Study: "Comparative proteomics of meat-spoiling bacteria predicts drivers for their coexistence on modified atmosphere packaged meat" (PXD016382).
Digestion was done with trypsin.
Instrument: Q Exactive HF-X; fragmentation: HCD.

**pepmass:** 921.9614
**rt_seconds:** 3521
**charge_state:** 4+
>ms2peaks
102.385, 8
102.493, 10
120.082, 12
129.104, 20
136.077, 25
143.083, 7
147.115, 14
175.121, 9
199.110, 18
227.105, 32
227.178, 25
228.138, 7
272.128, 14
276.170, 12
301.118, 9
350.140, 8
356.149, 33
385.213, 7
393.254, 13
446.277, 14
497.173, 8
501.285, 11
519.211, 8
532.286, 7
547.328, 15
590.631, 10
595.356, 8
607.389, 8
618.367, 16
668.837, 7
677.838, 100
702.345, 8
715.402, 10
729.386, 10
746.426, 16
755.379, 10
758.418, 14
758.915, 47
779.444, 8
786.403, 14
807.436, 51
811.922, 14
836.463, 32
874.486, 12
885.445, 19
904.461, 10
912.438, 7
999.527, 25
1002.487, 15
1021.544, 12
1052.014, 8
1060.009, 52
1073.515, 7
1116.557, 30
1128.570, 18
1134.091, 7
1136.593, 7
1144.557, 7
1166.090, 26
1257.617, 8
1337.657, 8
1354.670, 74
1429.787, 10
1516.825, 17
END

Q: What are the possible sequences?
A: IDKPGAKPDDVMNQLM[Oxidation]AYDLVPEEYGGDTIFVK - secure

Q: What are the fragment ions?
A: 677.838 [y12^2], 1354.670 [y12], 1060.009 [b19^2], 356.149 [PEE internal], 227.105 [PE internal], 836.463 [y8], 1116.557 [b20^2], 1166.090 [b21^2], 999.527 [y9], 136.077 [imm Y], 129.104 [y1-H2O], 885.445 [b16^2], 199.110 [PE-CO internal], 1128.570 [y10], 1002.487 [b18^2], 147.115 [y1], 811.922 [b15^2], 393.254 [y3], 120.082 [imm F], 590.631 [b16^3], 755.379 [b14^2], 350.140 [AYD internal], 1257.617 [y11], 779.444 [y7], 607.389 [y5], 497.173 [M[Oxidation]AYD internal], 668.837 [y12-H2O^2]

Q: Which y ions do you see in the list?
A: y1, y3, y5, y7, y8, y9, y10, y11 and y12.

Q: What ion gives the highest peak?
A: The peak at m/z 677.838 is y12^2: the last 12 residues (PEEYGGDTIFVK), charge 2+.